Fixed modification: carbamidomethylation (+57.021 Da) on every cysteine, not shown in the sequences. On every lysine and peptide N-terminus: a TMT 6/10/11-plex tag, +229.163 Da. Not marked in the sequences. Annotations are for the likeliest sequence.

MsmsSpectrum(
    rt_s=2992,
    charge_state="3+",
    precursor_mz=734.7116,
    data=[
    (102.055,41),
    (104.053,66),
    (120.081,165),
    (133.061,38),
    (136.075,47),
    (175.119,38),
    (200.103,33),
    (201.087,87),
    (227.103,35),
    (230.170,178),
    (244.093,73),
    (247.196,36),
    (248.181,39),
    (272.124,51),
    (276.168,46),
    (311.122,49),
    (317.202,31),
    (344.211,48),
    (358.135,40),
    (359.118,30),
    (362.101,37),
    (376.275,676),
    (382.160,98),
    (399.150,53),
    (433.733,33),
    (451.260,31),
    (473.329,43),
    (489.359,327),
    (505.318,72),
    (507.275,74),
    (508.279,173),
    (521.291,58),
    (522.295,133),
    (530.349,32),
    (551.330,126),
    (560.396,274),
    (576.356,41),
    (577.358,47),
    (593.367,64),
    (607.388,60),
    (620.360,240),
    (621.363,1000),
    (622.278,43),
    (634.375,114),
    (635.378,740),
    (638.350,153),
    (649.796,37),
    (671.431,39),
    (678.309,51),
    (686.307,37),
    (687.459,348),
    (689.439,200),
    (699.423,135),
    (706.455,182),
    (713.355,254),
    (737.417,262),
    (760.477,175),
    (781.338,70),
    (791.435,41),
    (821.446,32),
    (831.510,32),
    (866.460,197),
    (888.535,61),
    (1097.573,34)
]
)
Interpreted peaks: y1 at 376.28; y2 at 489.36; y3 at 560.40; y4 at 689.44; y5 at 760.48; y6 at 831.51; y7 at 888.54; b4 at 638.35; b5 at 737.42; b6 at 866.46; y4-H2O at 671.43; internal AGA at 200.10; internal DAG at 244.09; internal AAE at 272.12; internal DDAG at 359.12; E immonium at 102.06; M immonium at 104.05; F immonium at 120.08; tag ion at 230.17
Assignment: GFGFVEM[Oxidation]DDAGAAEAIK (prob. 0.99)
Formula: C92[13C]8H154N20[15N]2O31S
Monoisotopic mass: 2201.1080 Da
Share of listed intensity explained: 37%
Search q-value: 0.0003
Protein: RNA-binding protein (DQK91_13565, A0A6P1ZFQ6)
Position in protein: 45-61
Species: Oceanidesulfovibrio marinus
Neutral mass: 2201.113 Da

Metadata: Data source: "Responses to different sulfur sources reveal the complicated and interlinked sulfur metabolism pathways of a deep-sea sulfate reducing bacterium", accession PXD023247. Species of origin: Oceanidesulfovibrio marinus. Sample details: run type: fraction series; strain: CS1; material: cells. The peptides come from proteins digested with trypsin. Instrument and fragmentation method: Q Exactive Plus, HCD.